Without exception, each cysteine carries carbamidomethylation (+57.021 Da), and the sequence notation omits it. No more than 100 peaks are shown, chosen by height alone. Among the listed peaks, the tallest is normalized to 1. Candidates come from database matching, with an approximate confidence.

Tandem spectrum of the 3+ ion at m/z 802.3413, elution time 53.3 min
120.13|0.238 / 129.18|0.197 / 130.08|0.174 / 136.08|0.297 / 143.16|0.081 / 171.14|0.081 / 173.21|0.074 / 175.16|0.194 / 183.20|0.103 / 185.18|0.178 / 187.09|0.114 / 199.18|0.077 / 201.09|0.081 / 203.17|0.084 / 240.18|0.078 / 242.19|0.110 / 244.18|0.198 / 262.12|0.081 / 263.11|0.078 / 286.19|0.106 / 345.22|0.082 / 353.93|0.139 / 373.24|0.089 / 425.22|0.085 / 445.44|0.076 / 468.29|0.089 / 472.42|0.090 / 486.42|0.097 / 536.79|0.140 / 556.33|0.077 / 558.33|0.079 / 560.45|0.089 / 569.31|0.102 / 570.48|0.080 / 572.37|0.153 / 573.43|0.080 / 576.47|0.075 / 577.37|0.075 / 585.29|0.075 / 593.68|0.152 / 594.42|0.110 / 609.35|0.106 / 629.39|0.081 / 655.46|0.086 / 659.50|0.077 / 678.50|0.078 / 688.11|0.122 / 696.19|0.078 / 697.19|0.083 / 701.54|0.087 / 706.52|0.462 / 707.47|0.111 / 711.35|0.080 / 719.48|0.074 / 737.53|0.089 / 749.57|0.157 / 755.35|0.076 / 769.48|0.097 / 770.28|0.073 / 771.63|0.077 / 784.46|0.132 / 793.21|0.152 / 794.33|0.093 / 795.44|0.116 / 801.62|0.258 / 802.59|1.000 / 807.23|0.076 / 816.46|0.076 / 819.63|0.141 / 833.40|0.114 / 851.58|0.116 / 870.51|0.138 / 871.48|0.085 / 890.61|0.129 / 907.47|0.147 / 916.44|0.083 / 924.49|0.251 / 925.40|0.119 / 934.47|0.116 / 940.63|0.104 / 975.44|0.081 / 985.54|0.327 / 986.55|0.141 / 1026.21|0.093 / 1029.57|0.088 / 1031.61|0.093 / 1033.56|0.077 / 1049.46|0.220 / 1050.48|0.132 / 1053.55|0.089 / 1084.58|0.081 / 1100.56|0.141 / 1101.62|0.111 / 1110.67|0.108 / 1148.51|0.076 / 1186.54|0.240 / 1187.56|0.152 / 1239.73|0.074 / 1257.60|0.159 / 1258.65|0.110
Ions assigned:
y1	175.16
y2	262.12
y3	425.22
y4	572.37
y5	719.48
y6	833.40
y7	934.47
y8	1049.46
y9	1148.51
b7	924.49
b9	1186.54
b9++	593.68
b10	1257.60
y7-H2O	916.44
b8-H2O	1053.55
b10++ or b5-NH3	629.39
imm. F	120.13
imm. Y	136.08
b7 iso1	925.40
y8 iso1	1050.48
b9 iso1	1187.56
b10 iso1	1258.65
First choice: NPYRDYDFDAVDTNM[Oxidation]FYSR
Estimated confidence: 99%
Close rivals: none
Modified residues: oxidation on M15
Explained intensity: 25%
Backbone bonds with an ion: 11 of 18
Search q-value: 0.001
Order taken from the database: N1-D7, F8-D9

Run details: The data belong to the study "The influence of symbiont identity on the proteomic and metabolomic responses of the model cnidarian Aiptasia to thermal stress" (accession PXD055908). Species: Exaiptasia diaphana. Proteins were digested with trypsin. Mass spectrometer Orbitrap Fusion Lumos, fragmentation HCD. Fragments were measured at unit resolution, so match them within 0.5 m/z.